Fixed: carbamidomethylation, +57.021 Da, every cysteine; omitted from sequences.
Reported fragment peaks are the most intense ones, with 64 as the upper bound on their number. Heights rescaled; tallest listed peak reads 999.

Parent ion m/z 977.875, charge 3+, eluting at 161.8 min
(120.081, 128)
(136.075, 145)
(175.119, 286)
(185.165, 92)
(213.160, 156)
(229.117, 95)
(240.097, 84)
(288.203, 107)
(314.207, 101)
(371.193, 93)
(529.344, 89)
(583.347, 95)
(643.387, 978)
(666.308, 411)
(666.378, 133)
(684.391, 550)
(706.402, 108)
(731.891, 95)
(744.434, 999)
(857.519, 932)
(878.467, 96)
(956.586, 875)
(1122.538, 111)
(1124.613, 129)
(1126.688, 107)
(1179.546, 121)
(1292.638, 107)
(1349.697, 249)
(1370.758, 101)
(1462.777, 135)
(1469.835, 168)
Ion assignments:
175.119  y1
288.203  y2
529.344  y5
643.387  y7
744.434  y8
857.519  y9
956.586  y10
1126.688  y12
1370.758  y14
1469.835  y15
1124.613  y23++
213.160  b2
583.347  b5
684.391  b6
1349.697  b13
1462.777  b14
666.378  b6-H2O
185.165  a2
229.117  internal DL
314.207  internal VLT
371.193  internal LEQ
Ranked matches:
* LVLEQTPPDLAGDIVEN[+0.9840]GIVLTGGGALIR (95%)
Mods: deamidation on N17 | Theoretical neutral mass: 2930.5965 Da | Explained intensity: 82% | Stretches of unproven order: L1-V2, L3-Q5, P7-D13, E16-N17, G18-I19, G25-L27

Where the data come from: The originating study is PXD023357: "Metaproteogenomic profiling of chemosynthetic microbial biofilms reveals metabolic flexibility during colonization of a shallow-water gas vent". Proteolysis: trypsin.